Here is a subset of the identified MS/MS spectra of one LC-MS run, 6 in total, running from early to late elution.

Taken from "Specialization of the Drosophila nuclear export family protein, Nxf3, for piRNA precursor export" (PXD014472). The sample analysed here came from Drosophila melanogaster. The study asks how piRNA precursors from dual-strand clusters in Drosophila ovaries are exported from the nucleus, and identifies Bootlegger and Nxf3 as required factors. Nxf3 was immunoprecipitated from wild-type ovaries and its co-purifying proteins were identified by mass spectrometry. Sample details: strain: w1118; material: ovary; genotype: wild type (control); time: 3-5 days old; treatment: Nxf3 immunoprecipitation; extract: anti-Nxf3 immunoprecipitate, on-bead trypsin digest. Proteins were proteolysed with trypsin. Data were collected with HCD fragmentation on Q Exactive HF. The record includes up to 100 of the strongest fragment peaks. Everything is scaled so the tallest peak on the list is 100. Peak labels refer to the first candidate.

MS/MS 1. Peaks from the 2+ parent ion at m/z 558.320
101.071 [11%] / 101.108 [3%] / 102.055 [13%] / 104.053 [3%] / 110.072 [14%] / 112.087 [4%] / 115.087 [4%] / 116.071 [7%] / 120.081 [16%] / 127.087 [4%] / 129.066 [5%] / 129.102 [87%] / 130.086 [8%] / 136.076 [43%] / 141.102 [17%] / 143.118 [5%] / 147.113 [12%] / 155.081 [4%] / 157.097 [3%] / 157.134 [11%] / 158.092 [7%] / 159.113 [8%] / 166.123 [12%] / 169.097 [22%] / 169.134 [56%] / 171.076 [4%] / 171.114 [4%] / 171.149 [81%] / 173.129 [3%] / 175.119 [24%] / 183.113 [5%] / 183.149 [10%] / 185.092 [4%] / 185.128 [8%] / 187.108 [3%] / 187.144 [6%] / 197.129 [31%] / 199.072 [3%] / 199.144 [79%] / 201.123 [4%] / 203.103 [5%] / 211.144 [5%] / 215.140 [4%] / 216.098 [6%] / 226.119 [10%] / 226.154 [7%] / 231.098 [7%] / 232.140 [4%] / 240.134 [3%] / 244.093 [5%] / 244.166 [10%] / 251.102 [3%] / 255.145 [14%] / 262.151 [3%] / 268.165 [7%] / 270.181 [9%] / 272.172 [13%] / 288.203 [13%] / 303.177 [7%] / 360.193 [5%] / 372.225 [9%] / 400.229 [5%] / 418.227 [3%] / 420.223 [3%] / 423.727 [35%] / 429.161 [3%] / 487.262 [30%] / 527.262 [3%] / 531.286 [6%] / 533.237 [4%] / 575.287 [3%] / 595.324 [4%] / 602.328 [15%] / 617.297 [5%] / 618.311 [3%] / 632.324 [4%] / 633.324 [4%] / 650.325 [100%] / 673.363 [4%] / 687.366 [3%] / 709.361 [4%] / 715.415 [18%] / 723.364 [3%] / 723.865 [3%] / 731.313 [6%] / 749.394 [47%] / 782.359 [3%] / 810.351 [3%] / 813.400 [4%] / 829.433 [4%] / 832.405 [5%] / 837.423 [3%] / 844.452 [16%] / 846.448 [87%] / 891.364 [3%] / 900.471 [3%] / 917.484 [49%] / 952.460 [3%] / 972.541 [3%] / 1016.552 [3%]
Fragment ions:
  175.12 y1
  272.17 y2
  400.23 y3
  487.26 y4
  650.33 y5
  749.39 y6
  846.45 y7
  423.73 y7++
  917.48 y8
  1016.55 y9
  199.14 b2
  270.18 b3
  844.45 b8
  158.09 y1-NH3
  255.15 y2-NH3
  171.15 a2
  141.10 internal AP-CO
  143.12 internal VA-CO
  169.10 internal AP
  169.13 internal PV-CO
  171.11 internal VA
  197.13 internal PV
  216.10 internal SQ
  226.12 internal QP
  251.10 internal YS
  268.17 internal VAP
  360.19 internal PVY
  101.07 imm. Q
  112.09 imm. R-NH3
  136.08 imm. Y
Best hit: VVAPVYSQPR (confidence 90%)
Bond coverage: 9 of 9
Organism: Drosophila melanogaster

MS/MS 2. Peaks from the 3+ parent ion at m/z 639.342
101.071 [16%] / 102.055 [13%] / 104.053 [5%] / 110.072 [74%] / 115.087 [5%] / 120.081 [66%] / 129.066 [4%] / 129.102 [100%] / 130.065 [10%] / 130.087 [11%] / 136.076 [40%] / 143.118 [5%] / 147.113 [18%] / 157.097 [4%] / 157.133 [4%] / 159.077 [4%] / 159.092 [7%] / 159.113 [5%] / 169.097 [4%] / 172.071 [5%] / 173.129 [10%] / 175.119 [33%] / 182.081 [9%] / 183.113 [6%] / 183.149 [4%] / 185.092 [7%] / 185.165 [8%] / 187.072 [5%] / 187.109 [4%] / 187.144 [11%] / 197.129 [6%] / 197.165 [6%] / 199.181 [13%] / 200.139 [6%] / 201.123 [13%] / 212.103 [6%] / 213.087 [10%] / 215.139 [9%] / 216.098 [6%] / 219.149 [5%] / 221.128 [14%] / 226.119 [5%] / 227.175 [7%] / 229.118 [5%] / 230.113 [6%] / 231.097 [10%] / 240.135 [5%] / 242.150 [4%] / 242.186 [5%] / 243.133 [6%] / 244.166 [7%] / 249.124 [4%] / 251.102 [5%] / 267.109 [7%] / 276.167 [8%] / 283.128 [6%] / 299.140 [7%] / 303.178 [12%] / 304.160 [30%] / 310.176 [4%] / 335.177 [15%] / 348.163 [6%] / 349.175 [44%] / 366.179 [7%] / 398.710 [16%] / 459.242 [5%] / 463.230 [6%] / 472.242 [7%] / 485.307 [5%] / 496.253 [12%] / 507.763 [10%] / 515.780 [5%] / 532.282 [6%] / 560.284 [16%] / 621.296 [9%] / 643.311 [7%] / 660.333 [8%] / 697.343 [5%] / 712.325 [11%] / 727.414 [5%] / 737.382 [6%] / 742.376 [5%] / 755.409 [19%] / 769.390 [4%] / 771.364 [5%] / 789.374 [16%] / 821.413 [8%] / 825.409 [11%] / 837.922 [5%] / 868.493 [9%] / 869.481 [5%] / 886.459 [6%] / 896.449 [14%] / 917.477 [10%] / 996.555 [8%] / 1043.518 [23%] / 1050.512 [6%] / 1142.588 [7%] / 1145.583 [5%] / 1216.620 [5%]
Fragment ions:
  175.12 y1
  304.16 y2
  532.28 y4
  660.33 y5
  789.37 y6
  917.48 y7
  459.24 y7++
  515.78 y8++
  1145.58 y9
  1216.62 y10
  837.92 y14++
  242.19 b2
  886.46 b8
  643.31 y5-NH3
  771.36 y6-H2O
  101.07 imm. Q
  102.06 imm. E
Best hit: KIETEVADLKEQLN[+0.9840]ER (confidence 85%); another sequence or form (confidence 15%)
Bond coverage: 10 of 15

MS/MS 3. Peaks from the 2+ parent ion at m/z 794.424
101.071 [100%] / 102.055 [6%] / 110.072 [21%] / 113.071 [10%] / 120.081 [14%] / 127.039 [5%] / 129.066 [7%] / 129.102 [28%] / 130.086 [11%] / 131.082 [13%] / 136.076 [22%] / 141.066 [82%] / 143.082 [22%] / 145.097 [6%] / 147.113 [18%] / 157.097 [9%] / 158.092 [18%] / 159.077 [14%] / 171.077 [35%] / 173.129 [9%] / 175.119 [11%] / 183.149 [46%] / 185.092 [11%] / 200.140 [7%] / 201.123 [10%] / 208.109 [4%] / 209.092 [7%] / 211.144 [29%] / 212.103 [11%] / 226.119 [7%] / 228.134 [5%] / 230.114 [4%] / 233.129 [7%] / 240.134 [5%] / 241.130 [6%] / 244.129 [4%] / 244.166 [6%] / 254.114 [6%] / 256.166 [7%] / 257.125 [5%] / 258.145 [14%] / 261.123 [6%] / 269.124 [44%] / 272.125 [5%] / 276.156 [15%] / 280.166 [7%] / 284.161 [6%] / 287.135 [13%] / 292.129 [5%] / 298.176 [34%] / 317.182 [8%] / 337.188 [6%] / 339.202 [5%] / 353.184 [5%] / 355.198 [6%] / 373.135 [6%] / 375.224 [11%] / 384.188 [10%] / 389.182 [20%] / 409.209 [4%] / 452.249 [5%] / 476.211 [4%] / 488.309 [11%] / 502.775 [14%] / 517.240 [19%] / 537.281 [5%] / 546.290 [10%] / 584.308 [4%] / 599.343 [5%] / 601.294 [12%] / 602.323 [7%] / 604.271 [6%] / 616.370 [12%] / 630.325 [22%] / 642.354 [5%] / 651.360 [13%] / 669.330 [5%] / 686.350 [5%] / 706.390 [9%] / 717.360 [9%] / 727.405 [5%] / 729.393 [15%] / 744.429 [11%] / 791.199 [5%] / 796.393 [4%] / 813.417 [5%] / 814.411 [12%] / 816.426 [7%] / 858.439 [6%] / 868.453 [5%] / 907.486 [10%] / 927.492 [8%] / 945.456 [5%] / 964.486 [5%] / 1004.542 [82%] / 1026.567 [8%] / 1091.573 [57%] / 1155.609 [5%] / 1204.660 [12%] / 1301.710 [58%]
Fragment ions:
  147.11 y1
  276.16 y2
  375.22 y3
  488.31 y4
  616.37 y5
  744.43 y6
  907.49 y7
  1004.54 y8
  502.78 y8++
  1091.57 y9
  546.29 y9++
  1204.66 y10
  1301.71 y11
  651.36 y11++
  159.08 b2
  287.14 b3
  384.19 b4
  584.31 b6
  129.10 y1-H2O
  130.09 y1-NH3
  258.15 y2-H2O
  599.34 y5-NH3
  727.41 y6-NH3
  537.28 y9-H2O++
  642.35 y11-H2O++
  706.39 y12-H2O++
  141.07 b2-H2O
  269.12 b3-H2O
  131.08 a2
  157.10 internal SP-CO
  173.13 internal LS-CO
  183.15 internal PL-CO
  185.09 internal SP
  201.12 internal LS
  211.14 internal PL
  212.10 internal TQ-H2O
  226.12 internal QP
  230.11 internal TQ
  233.13 internal PY-CO
  257.13 internal QQ
  261.12 internal PY
  280.17 internal PLS-H2O
  292.13 internal YQ
  298.18 internal PLS
  339.20 internal QPL
  389.18 internal PYQ
  476.21 internal SPYQ
  517.24 internal PYQQ
  630.33 internal PYQQL
  686.35 internal PLSPYQ
  729.39 internal PYQQLV
  101.07 imm. Q
  102.06 imm. E
  136.08 imm. Y
Best hit: GTQPLSPYQQLVEK (confidence 99%)
Bond coverage: 12 of 13
Organism: Drosophila melanogaster

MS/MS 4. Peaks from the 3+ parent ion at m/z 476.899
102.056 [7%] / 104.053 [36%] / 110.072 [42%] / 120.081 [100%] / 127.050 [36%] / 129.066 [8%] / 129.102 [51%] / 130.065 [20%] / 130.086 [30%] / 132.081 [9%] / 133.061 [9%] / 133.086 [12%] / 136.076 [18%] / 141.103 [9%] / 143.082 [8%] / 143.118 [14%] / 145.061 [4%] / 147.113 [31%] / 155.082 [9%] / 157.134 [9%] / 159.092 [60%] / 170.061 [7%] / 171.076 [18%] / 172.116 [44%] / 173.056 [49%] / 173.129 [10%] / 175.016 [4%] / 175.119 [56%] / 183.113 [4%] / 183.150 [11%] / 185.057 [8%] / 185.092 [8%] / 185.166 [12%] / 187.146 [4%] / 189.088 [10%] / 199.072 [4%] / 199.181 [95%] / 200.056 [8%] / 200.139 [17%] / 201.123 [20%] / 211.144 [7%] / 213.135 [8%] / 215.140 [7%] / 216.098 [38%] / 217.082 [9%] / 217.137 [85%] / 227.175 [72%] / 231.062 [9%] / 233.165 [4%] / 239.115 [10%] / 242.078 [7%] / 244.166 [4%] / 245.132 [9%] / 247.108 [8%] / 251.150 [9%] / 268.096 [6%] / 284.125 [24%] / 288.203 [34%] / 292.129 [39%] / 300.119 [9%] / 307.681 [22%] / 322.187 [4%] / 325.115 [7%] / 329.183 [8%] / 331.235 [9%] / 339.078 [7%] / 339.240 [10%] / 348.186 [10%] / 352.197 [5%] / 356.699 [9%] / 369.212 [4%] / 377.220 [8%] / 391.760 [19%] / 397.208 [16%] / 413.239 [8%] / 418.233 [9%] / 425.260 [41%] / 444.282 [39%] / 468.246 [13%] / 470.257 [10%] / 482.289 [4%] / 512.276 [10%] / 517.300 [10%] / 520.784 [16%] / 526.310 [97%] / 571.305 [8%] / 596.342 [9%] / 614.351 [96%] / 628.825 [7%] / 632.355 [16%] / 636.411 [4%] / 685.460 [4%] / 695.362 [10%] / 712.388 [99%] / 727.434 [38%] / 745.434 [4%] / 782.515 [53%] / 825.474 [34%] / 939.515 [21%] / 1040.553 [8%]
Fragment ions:
  175.12 y1
  288.20 y2
  425.26 y3
  213.14 y3++
  526.31 y4
  712.39 y5
  356.70 y5++
  825.47 y6
  413.24 y6++
  939.52 y7
  470.26 y7++
  1040.55 y8
  520.78 y8++
  571.31 y9++
  628.83 y10++
  173.06 b2
  695.36 y5-NH3
  348.19 y5-NH3++
  512.28 y8-NH3++
  145.06 a2
  329.18 internal TNL
  352.20 internal THL
  110.07 imm. H
  159.09 imm. W
Best hit: GN[+0.9840]N[+0.9840]TTNLWTHLR (confidence 95%)
Bond coverage: 10 of 11
Organism: Drosophila melanogaster

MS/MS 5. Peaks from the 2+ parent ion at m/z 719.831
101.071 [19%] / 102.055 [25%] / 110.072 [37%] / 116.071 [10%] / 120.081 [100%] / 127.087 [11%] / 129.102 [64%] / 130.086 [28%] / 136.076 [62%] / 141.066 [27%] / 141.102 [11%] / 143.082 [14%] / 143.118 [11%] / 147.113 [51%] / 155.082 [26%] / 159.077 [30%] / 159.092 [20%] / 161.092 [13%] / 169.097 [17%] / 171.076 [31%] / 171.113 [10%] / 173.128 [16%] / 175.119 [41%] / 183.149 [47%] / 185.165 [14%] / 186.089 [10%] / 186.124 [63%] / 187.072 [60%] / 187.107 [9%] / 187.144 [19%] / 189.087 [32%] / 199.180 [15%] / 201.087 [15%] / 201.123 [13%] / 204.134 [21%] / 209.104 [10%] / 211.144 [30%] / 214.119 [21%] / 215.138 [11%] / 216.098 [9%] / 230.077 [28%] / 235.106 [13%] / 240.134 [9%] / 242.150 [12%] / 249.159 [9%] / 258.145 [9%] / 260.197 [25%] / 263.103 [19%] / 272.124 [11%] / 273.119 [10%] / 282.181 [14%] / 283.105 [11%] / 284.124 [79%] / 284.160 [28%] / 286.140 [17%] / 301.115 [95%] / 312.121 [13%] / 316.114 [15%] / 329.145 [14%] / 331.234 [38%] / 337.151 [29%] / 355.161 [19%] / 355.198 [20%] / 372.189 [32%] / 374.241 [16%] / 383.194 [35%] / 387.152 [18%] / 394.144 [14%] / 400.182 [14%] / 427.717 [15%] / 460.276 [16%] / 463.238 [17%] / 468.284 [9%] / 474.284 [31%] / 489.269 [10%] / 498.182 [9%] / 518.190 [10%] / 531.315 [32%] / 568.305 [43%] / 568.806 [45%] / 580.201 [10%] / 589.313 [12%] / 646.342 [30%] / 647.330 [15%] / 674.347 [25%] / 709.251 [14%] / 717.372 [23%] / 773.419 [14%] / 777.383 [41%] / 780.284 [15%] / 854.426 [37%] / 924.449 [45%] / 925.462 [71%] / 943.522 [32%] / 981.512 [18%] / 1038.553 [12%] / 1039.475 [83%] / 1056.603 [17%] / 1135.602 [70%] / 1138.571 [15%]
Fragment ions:
  147.11 y1
  260.20 y2
  331.23 y3
  460.28 y4
  531.32 y5
  646.34 y6
  777.38 y7
  924.45 y8
  1039.48 y9
  187.07 b2
  301.12 b3
  400.18 b4
  129.10 y1-H2O
  130.09 y1-NH3
  283.11 b3-H2O
  498.18 b5-NH3
  159.08 a2
  273.12 a3
  372.19 a4
  272.12 internal AEA
  316.11 internal DAE
  329.15 internal N[+0.9840]NV
  387.15 internal DAEA
  394.14 internal DFM
  102.06 imm. E
  120.08 imm. F
Best hit: AN[+0.9840]NVDFMDAEALK (confidence 90%); ANN[+0.9840]VDFMDAEALK (confidence 5%)
Too few site-determining ions to place the modification firmly.
Bond coverage: 11 of 12
Organism: Drosophila melanogaster

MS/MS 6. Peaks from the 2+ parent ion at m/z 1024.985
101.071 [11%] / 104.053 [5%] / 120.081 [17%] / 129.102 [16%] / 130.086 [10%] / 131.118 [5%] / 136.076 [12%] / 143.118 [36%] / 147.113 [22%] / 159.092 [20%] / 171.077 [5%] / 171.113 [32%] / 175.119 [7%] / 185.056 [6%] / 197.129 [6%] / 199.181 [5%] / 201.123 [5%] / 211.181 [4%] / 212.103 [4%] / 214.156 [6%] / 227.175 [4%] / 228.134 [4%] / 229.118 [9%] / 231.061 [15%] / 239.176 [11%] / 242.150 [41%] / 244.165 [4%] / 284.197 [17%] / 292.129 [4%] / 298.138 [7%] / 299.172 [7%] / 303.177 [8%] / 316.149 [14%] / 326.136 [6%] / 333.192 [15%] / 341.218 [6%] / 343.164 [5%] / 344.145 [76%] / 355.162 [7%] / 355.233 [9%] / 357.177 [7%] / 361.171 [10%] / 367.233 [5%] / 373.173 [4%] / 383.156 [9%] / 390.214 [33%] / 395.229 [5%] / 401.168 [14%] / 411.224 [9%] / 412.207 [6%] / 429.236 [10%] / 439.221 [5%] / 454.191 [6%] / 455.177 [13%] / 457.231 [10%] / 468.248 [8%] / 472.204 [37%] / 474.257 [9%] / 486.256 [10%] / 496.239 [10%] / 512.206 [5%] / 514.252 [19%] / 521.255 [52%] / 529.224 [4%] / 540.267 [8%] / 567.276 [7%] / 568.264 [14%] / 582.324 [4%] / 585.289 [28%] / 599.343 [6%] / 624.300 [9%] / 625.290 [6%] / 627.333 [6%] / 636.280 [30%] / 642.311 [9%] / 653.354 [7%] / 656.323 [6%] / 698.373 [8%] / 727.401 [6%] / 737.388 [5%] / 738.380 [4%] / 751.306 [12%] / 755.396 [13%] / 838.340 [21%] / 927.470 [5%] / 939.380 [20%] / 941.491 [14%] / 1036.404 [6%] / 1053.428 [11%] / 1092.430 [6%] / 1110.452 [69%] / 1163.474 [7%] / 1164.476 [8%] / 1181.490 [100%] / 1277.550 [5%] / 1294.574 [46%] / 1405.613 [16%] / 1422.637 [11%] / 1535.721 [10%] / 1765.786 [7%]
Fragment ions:
  147.11 y1
  333.19 y2
  390.21 y3
  521.26 y4
  636.28 y5
  751.31 y6
  838.34 y7
  939.38 y8
  1053.43 y9
  1110.45 y10
  1181.49 y11
  1294.57 y12
  1422.64 y13
  1535.72 y14
  171.11 b2
  284.20 b3
  514.25 b5
  627.33 b6
  755.40 b7
  129.10 y1-H2O
  130.09 y1-NH3
  1036.40 y9-NH3
  1163.47 y11-H2O
  1277.55 y12-NH3
  1405.61 y13-NH3
  496.24 b5-H2O
  737.39 b7-H2O
  143.12 a2
  486.26 a5
  599.34 a6
  727.40 a7
  199.18 internal II-CO
  201.12 internal IN[+0.9840]-CO
  214.16 internal LQ-CO
  227.18 internal II
  229.12 internal IN[+0.9840]
  231.06 internal N[+0.9840]D
  242.15 internal LQ
  344.15 internal IN[+0.9840]D
  355.23 internal LQI
  357.18 internal DLQ
  457.23 internal IIN[+0.9840]D
  472.20 internal N[+0.9840]DLQ
  101.07 imm. Q
  104.05 imm. M
  159.09 imm. W
  1164.48 y11-H2O 13C
Best hit: GIIN[+0.9840]DLQIAGNTSDDMGWK (confidence 98%)
Bond coverage: 16 of 18
Organism: Drosophila melanogaster